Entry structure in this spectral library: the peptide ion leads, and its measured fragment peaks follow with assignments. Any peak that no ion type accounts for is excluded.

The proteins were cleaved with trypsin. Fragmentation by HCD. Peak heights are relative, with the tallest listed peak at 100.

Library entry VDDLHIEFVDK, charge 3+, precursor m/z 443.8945
147.113   77 y1
187.108   24 a2
262.139   100 y2
361.208   20 y3
366.177   24 int. DLH
390.201   16 int. IEF
481.204   89 int. DDLH
500.777   23 y8²⁺
501.277   26 y8²⁺ 13C
508.275   35 y4
558.294   16 y9²⁺
615.804   69 y10²⁺
637.318   46 y5
750.402   79 y6
887.460   37 y7
Chance of being right: 99%